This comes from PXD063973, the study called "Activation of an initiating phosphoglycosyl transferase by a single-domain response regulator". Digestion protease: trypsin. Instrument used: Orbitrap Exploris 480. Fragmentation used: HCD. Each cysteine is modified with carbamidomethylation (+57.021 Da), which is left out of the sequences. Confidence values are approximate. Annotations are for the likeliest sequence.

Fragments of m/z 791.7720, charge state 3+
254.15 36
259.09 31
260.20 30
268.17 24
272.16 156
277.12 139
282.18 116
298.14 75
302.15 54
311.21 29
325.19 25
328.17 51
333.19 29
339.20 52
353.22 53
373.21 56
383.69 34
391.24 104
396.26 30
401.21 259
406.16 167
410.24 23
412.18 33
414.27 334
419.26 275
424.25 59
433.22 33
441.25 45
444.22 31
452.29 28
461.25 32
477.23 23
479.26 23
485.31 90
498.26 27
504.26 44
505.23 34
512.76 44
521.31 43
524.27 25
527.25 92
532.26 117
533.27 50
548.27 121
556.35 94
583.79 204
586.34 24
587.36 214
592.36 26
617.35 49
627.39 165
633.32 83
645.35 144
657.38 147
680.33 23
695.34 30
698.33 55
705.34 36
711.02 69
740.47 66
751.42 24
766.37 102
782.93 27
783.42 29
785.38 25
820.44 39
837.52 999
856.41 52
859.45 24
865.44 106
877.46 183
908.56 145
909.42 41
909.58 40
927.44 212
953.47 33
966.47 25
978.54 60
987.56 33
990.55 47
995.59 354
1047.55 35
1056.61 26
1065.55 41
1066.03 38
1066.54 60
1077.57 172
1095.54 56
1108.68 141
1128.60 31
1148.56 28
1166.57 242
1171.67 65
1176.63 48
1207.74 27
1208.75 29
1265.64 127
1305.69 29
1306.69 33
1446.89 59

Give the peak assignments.
- 254.15: b3-H2O
- 268.17: int APV
- 272.16: b3
- 282.18: int API
- 298.14: int AEP
- 339.20: int PAAV
- 353.22: int APIA
- 373.21: a4
- 396.26: y4-H2O
- 401.21: b4
- 414.27: y4
- 419.26: y9(2+)
- 424.25: int PIAAA
- 452.29: int PAAVI
- 485.31: y5
- 498.26: b5
- 521.31: int PIAAAP
- 527.25: int PEASAA
- 556.35: y6
- 627.39: y7
- 680.33: b7-H2O
- 698.33: b7
- 740.47: y8
- 785.38: b8
- 837.52: y9
- 856.41: b9
- 908.56: y10
- 909.42: b10-H2O
- 927.44: b10
- 978.54: y22-NH3(2+)
- 995.59: y11
- 1095.54: b12
- 1108.68: y12
- 1148.56: b13-H2O
- 1166.57: b13
- 1207.74: y13
- 1208.75: y13+i
- 1265.64: b14
- 1446.89: y16

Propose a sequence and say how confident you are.
SLAEPEASAAPAAVISAPIAAAPVAK 99%
Another precursor seems to contribute: FEEVSLGYPVQWK (2+, m/z 791.40): b2 277.12, y2 333.19, b3 406.16, y3 461.25, y5 657.38, b6 705.34, y6 820.44, y7 877.46, y8 990.55, y9 1077.57, y11 1305.69